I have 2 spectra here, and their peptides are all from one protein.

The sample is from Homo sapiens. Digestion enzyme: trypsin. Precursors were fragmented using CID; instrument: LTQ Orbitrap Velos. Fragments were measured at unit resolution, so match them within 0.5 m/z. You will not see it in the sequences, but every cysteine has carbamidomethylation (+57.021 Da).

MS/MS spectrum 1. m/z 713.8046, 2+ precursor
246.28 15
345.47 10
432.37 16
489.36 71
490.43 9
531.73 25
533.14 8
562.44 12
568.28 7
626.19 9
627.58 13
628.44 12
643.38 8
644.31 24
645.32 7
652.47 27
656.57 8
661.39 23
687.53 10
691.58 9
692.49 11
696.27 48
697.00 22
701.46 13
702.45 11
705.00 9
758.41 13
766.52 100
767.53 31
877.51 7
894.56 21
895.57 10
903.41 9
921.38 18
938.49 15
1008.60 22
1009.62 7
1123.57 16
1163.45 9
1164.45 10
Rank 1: DGMDNQGGYGSVGR[+14.0157] [99%]
Annotated peaks: 246.28 is y2 | 345.47 is y3 | 432.37 is y4 | 489.36 is y5 | 652.47 is y6 | 766.52 is y8 | 894.56 is y9 | 1008.60 is y10 | 1123.57 is y11 | 562.44 is y11++ | 656.57 is y13++ | 533.14 is b5 | 661.39 is b6 | 938.49 is b9 | 692.49 is y7-NH3 | 877.51 is y9-NH3 | 643.38 is b6-H2O | 644.31 is b6-NH3 | 758.41 is b8-NH3 | 921.38 is b9-NH3 | 1164.45 is b12-NH3 | 705.00 is p-H2O++ | 490.43 is y5 isotope | 645.32 is b6-NH3 isotope | 767.53 is y8 isotope | 895.57 is y9 isotope | 1009.62 is y10 isotope

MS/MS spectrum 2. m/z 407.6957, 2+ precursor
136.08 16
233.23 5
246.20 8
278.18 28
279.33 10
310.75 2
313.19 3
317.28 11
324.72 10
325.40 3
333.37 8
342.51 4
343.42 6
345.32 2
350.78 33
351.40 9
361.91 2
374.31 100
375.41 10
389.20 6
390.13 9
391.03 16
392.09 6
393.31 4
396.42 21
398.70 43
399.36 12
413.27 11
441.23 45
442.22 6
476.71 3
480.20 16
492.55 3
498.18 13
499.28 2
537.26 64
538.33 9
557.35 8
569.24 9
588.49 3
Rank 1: GGYYGAGR[+14.0157] [99%]
Annotated peaks: 246.20 is y2 | 317.28 is y3 | 374.31 is y4 | 537.26 is y5 | 350.78 is y6++ | 278.18 is b3 | 441.23 is b4 | 498.18 is b5 | 569.24 is b6 | 480.20 is b5-H2O | 413.27 is a4 | 398.70 is p-H2O++ | 136.08 is imm(Y) | 375.41 is y4 isotope | 442.22 is b4 isotope | 499.28 is b5 isotope | 538.33 is y5 isotope

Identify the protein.
Heterogeneous nuclear ribonucleoprotein H3 (HNRNPH3, P31942).

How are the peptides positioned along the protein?
GGYYGAGR (122-129), DGMDNQGGYGSVGR (288-301).

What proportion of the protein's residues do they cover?
22 of 346 residues; coverage 6%.